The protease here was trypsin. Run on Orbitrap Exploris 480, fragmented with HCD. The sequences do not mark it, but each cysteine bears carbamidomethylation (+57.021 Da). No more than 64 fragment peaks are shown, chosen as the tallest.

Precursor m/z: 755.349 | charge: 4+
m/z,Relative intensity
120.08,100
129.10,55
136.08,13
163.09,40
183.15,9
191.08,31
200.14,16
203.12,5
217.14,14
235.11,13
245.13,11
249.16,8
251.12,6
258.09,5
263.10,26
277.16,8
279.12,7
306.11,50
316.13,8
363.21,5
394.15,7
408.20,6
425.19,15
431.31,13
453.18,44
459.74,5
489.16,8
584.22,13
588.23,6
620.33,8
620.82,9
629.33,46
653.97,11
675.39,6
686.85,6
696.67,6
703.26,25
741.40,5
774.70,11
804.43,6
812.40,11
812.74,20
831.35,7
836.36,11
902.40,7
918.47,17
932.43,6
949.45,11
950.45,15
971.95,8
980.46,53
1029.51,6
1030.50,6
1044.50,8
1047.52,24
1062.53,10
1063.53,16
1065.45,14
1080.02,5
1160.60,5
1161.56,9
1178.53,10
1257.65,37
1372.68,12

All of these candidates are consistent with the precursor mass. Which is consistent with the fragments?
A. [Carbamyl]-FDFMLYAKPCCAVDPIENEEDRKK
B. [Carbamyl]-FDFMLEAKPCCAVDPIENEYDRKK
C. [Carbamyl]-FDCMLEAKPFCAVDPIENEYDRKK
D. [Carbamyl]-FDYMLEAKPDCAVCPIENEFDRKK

Selected: A, [Carbamyl]-FDFMLYAKPCCAVDPIENEEDRKK. b and y ions matched to peaks: 23 for A, 8 for B, 3 for C and 3 for D.

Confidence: probable, 90%
Interpreted peaks: 120.08 [Imm-F], 129.10 [y1-H2O], 136.08 [Imm-Y], 163.09 [a1], 191.08 [b1], 200.14 [int AK], 217.14 [int ML-CO], 235.11 [int YA], 245.13 [int ML], 249.16 [int LY-CO], 251.12 [int FM-CO], 258.09 [int PC], 263.10 [int DF], 277.16 [int LY], 279.12 [int FM], 306.11 [b2], 363.21 [int YAK], 394.15 [int DFM], 408.20 [int MLY], 425.19 [a3], 431.31 [y3], 453.18 [b3], 459.74 [y7 2+], 489.16 [int PCCA], 584.22 [b4], 588.23 [int PCCAV], 620.33 [y10-H2O 2+], 620.82 [y10-NH3 2+], 629.33 [y10 2+], 653.97 [y16 3+], 675.39 [y5], 686.85 [y11 2+], 696.67 [y17 3+], 703.26 [int PCCAVD], 774.70 [y19 3+], 804.43 [y6], 812.40 [y20 3+], 812.74 [y20 3+ 13C], 918.47 [y7], 971.95 [y16-NH3 2+], 980.46 [y16 2+], 1029.51 [y8-H2O], 1030.50 [y8-NH3], 1044.50 [y17 2+], 1047.52 [y8], 1080.02 [y18 2+], 1160.60 [y9], 1161.56 [y19 2+], 1257.65 [y10], 1372.68 [y11]